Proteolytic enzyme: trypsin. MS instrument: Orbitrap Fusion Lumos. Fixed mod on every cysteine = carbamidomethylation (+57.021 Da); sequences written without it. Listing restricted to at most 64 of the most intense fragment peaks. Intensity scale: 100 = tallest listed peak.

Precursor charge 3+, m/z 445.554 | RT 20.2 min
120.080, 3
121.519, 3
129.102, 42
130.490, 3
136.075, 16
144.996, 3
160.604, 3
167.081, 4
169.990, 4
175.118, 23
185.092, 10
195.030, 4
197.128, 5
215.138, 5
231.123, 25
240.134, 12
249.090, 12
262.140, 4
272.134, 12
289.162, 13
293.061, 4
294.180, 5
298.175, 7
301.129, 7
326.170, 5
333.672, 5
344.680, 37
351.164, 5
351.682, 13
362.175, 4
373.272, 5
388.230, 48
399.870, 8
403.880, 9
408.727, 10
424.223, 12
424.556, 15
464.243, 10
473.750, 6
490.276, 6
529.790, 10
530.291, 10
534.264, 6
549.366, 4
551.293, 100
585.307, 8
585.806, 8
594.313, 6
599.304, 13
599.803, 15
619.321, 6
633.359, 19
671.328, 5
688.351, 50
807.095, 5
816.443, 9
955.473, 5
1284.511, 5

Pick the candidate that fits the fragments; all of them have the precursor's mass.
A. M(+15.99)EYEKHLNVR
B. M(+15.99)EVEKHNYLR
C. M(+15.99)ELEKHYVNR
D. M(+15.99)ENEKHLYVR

The answer is M(+15.99)ELEKHYVNR, option C.

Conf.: high
Assignments: 136.075 (imm. Y), 175.118 (y1), 249.090 (a2), 272.134 (y2-NH3), 289.162 (y2), 301.129 (int(HY)), 326.170 (b3-CH4SO), 344.680 (y5^2), 362.175 (a3), 388.230 (y3), 408.727 (y6^2), 424.223 (precursor-CH4SO^3), 424.556 (precursor-CH4SO^3 isotope), 464.243 (y7-H2O^2), 529.790 (y8^2), 530.291 (y8^2 isotope), 534.264 (y4-NH3), 551.293 (y4), 585.307 (y9-H2O^2), 585.806 (y9-H2O^2 isotope), 594.313 (y9^2), 671.328 (y5-NH3), 688.351 (y5), 816.443 (y6)